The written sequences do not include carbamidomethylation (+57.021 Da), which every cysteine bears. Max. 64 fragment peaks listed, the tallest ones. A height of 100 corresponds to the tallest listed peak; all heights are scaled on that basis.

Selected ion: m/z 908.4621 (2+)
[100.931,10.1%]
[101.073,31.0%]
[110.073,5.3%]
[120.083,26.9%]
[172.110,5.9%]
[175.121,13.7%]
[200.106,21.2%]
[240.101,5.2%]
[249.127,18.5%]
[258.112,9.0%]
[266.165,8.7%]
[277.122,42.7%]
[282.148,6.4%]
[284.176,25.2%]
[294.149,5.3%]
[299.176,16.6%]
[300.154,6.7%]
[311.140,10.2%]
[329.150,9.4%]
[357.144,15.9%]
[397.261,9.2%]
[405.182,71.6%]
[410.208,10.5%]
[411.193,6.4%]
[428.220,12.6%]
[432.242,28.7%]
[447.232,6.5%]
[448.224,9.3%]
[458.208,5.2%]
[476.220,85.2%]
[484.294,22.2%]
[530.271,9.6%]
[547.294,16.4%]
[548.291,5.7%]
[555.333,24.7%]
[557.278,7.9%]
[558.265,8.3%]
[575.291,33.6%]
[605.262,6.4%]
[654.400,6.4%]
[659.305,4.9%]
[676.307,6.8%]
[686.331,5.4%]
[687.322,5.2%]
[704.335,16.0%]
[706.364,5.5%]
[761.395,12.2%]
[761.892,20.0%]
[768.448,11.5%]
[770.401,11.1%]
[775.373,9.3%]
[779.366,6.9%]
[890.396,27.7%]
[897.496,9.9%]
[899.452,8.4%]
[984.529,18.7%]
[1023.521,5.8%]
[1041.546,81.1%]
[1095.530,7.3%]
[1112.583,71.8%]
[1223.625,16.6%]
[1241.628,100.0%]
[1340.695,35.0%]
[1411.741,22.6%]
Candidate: FEQAVEAGSENVASLHK
Assignment confidence: high
PTMs: none
Calculated mass: 1814.8799 Da
Mass error: +16.4 ppm
Bonds covered: 14 of 16
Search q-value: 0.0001
Stretches of unproven order: F1-E2, H16-K17
Fragment annotation:
[100.931,10.1%] n/a
[101.073,31.0%] imm Q
[110.073,5.3%] imm H
[120.083,26.9%] imm F
[172.110,5.9%] int QA-CO
[175.121,13.7%] n/a
[200.106,21.2%] int QA
[240.101,5.2%] int EQ-H2O
[249.127,18.5%] a2
[258.112,9.0%] int EQ
[266.165,8.7%] y2-H2O
[277.122,42.7%] b2
[282.148,6.4%] n/a
[284.176,25.2%] y2
[294.149,5.3%] n/a
[299.176,16.6%] int QAV
[300.154,6.7%] n/a
[311.140,10.2%] int EQA-H2O
[329.150,9.4%] int EQA
[357.144,15.9%] n/a
[397.261,9.2%] y3
[405.182,71.6%] b3
[410.208,10.5%] n/a
[411.193,6.4%] n/a
[428.220,12.6%] int EQAV
[432.242,28.7%] n/a
[447.232,6.5%] n/a
[448.224,9.3%] a4
[458.208,5.2%] b4-H2O
[476.220,85.2%] b4
[484.294,22.2%] y4
[530.271,9.6%] n/a
[547.294,16.4%] a5
[548.291,5.7%] n/a
[555.333,24.7%] y5
[557.278,7.9%] b5-H2O
[558.265,8.3%] b5-NH3
[575.291,33.6%] b5
[605.262,6.4%] n/a
[654.400,6.4%] y6
[659.305,4.9%] n/a
[676.307,6.8%] n/a
[686.331,5.4%] n/a
[687.322,5.2%] n/a
[704.335,16.0%] b6
[706.364,5.5%] n/a
[761.395,12.2%] y15-H2O^2
[761.892,20.0%] y15-NH3^2
[768.448,11.5%] y7
[770.401,11.1%] y15^2
[775.373,9.3%] b7
[779.366,6.9%] n/a
[890.396,27.7%] n/a
[897.496,9.9%] y8
[899.452,8.4%] precursor-H2O^2
[984.529,18.7%] y9
[1023.521,5.8%] n/a
[1041.546,81.1%] y10
[1095.530,7.3%] n/a
[1112.583,71.8%] y11
[1223.625,16.6%] y12-H2O
[1241.628,100.0%] y12
[1340.695,35.0%] y13
[1411.741,22.6%] y14

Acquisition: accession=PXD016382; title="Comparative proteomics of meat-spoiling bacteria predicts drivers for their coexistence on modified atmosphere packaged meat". The sample: material: bacterial cells; medium: meat simulation medium; time: exponential growth phase. Protein digestion was performed with trypsin. These are HCD spectra acquired on Q Exactive HF-X.